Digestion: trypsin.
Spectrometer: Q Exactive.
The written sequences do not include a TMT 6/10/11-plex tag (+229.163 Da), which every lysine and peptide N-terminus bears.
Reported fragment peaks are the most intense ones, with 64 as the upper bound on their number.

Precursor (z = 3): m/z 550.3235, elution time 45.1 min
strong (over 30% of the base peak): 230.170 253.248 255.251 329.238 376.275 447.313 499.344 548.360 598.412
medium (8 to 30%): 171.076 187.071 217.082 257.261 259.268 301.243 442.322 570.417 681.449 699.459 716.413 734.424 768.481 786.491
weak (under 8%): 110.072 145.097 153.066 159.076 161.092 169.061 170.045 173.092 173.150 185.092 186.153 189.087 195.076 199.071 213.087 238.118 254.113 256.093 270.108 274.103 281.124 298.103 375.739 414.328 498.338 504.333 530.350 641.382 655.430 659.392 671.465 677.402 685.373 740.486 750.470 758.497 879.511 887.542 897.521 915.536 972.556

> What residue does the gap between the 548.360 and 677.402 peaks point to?
Observed difference: 129.042. Matching residue: glutamate (E). Residue mass: 129.043.

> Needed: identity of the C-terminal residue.
Residue: lysine (K).

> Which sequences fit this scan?
VIGVTSEGETAK
Estimated probability: 0.99
Close rivals: nothing close

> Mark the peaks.
376.275 = y1; 447.313 = y2; 548.360 = y3; 677.402 = y4; 734.424 = y5; 329.238 = b1; 442.322 = b2; 499.344 = b3; 598.412 = b4; 699.459 = b5; 786.491 = b6; 915.536 = b7; 972.556 = b8; 530.350 = y3-H2O; 659.392 = y4-H2O; 716.413 = y5-H2O; 681.449 = b5-H2O; 768.481 = b6-H2O; 897.521 = b7-H2O; 301.243 = a1; 414.328 = a2; 570.417 = a4; 671.465 = a5; 758.497 = a6; 887.542 = a7; 145.097 = int. TA-CO; 159.076 = int. EG-CO; 161.092 = int. TS-CO; 169.061 = int. EG-H2O; 171.076 = int. TS-H2O; 173.092 = int. TA; 187.071 = int. EG; 189.087 = int. TS; 199.071 = int. SE-H2O; 217.082 = int. SE; 256.093 = int. SEG-H2O; 274.103 = int. SEG; 230.170 = cleaved tag

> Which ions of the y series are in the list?
y1, y2, y3, y4 and y5.